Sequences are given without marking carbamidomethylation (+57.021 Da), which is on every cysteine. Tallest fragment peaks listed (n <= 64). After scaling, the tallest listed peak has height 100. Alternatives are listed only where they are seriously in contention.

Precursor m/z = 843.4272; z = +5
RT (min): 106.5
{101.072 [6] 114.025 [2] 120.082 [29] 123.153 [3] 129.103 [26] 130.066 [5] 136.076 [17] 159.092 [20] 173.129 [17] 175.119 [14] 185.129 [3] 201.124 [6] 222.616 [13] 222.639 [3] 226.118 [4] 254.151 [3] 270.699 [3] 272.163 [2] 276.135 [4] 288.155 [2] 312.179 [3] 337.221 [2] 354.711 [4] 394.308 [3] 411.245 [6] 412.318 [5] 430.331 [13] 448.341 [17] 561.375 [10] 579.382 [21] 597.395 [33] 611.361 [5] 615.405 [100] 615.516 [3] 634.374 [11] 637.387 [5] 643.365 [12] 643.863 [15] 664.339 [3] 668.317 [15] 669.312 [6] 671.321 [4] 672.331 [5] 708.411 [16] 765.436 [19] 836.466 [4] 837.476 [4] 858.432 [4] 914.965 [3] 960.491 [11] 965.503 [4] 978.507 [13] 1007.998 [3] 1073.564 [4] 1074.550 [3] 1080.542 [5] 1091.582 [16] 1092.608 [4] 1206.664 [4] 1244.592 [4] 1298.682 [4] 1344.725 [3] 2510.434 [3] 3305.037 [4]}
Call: KYSVWIGGSILASLSTFQ(+0.98)QMWISKQEYDEAGPSIVHR (40%); or KYSVWIGGSILASLSTFQQ(+0.98)MWISKQEYDEAGPSIVHR (40%); or KYSVWIGGSILASLSTFQQMWISKQEYDEAGPSIVHR selected as M+1 (10%)
Annotation (best match): 120.08 (imm F), 159.09 (imm W), 765.44 (y7), 136.08 (imm Y), 1091.58 (b10), 708.41 (y6), 175.12 (y1), 978.51 (b9), 960.49 (b9-H2O), 101.07 (imm Q), 411.25 (y3), 1080.54 (y10), 611.36 (y5), 672.33 (y17+++), 965.50 (y9), 1073.56 (b10-H2O), 858.43 (y15++), 354.71 (y6++), 837.48 (y8 13C), 836.47 (y8), 226.12 (int AGP), 1344.73 (b13-H2O), 664.34 (b5), 1008.00 (y17++), 254.15 (y4-NH3++), 1074.55 (b10-NH3), 312.18 (y2), 914.97 (y16++), 288.16 (int SLS)

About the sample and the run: Taxon: Homo sapiens. The sample: material: colon tissue; method: LC-MS/MS, Q Exactive HF. The protease used was trypsin. Fragmented by HCD.